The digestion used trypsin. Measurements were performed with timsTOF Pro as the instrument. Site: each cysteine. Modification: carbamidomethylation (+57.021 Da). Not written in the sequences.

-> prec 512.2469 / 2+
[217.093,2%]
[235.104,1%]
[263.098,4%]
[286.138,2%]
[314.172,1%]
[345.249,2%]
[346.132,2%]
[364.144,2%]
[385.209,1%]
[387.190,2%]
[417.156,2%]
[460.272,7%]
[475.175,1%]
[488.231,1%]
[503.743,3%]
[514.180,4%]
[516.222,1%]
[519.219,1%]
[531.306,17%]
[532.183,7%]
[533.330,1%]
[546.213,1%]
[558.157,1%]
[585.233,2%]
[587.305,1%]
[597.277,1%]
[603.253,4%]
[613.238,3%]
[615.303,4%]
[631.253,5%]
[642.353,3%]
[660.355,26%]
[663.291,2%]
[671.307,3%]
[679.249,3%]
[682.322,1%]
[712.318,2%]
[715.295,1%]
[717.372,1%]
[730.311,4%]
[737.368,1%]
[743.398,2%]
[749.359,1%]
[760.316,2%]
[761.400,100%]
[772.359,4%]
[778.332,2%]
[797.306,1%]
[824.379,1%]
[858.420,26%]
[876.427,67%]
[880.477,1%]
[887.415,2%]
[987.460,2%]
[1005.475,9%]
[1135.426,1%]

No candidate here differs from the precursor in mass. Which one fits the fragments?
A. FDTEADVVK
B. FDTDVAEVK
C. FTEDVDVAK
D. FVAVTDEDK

Option A, FDTEADVVK.

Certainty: 0.99
Peaks accounted for:
345.249	y3+
460.272	y4+
531.306	y5+
660.355	y6+
761.400	y7+
876.427	y8+
263.098	b2+
364.144	b3+
679.249	b6+
778.332	b7+
642.353	y6-H2O+
743.398	y7-H2O+
858.420	y8-H2O+
346.132	b3-H2O+
475.175	b4-H2O+
546.213	b5-H2O+
760.316	b7-H2O+
235.104	a2+
503.743	prec-NH3++
286.138	internal ADV
417.156	internal DTEA